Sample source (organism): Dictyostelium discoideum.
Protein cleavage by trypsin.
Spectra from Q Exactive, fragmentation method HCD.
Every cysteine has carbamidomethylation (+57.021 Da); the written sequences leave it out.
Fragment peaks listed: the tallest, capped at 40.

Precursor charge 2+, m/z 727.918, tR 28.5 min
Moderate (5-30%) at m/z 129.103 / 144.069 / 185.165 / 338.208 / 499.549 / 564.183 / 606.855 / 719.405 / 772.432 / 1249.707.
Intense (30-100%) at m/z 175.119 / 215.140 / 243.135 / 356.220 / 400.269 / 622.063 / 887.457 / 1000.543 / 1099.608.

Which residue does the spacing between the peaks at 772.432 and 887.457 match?
Peak-to-peak difference 115.025; matches aspartate (D), residue mass 115.027.

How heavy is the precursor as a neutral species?
1453.821 Da, i.e. (m/z − 1.00728) × 2.

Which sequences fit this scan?
ELLVLDEKDPKR [confident, 99%]

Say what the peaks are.
175.119 = y1, 215.140 = a2, 243.135 = b2, 338.208 = b3-18, 356.220 = b3, 400.269 = y3, 606.855 = y10^2, 719.405 = prec-17^2, 772.432 = y6, 887.457 = y7, 1000.543 = y8, 1099.608 = y9

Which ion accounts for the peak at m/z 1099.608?
The ion y9 accounts for m/z 1099.608: the last 9 residues (VLDEKDPKR), charge 1+.

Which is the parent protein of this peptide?
Small ribosomal subunit protein uS4 (rps9, P14132), residues 55 to 66.

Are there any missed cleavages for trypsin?
Yes, 2; the enzyme did not cut after K8 and K11.